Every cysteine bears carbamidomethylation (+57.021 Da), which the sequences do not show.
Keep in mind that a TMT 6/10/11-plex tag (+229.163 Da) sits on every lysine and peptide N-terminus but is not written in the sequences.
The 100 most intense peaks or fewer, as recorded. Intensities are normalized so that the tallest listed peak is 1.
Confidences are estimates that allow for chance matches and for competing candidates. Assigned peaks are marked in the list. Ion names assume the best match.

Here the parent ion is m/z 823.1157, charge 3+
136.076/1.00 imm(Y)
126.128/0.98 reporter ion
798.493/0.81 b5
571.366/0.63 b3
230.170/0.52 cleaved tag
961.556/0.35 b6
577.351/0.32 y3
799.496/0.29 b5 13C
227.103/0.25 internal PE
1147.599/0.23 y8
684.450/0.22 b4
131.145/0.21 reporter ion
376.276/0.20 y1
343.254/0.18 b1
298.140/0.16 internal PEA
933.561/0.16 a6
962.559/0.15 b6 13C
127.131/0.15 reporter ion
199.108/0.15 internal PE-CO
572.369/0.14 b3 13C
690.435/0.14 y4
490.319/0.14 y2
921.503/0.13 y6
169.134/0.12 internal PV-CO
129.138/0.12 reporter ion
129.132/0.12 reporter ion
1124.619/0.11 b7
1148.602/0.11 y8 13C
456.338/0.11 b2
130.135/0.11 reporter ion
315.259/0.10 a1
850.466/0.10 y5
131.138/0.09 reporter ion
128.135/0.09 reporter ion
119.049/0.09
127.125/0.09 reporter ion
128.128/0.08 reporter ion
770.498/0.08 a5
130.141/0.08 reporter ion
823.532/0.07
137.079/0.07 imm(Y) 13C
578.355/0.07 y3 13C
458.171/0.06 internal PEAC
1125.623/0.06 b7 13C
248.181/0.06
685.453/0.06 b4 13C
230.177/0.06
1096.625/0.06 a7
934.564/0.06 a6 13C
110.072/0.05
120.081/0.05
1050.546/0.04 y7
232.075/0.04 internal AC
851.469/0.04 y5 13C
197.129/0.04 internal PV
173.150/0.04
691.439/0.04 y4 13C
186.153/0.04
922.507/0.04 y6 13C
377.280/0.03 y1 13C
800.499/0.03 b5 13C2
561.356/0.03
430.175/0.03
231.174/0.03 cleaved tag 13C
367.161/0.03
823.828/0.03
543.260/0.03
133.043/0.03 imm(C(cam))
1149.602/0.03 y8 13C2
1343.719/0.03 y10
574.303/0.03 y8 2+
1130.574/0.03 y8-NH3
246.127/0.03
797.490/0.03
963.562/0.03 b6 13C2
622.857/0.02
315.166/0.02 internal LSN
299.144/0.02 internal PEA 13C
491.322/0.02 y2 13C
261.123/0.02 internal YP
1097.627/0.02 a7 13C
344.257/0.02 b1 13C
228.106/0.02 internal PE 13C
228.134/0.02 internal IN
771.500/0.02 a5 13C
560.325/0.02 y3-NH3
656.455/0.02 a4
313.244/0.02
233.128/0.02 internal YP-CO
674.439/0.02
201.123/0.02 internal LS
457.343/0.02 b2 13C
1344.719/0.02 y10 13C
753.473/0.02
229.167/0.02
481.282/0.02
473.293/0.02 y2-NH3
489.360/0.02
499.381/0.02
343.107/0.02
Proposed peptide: IIDINYYPVPEACLSNK
Estimated confidence: confident, 99%
Chemical formula: C107[13C]8H181N23[15N]2O32S
Calculated monoisotopic mass: 2466.3234 Da
Error: +0.7 ppm
Bond coverage: 15 of 16
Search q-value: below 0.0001
From protein: Ribonucleoside-diphosphate reductase large subunit (RRM1, P23921)
Species: Homo sapiens
Stretches of unproven order: P8-V9

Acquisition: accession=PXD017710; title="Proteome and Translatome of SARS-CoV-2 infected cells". Origin (species): Homo sapiens. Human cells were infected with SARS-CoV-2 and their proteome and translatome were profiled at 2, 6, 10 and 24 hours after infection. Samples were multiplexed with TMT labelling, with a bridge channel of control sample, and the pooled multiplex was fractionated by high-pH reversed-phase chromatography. Recorded for this sample: run type: fraction series; material: cells; fraction: 6. Digest: trypsin. Measured on Q Exactive HF (HCD).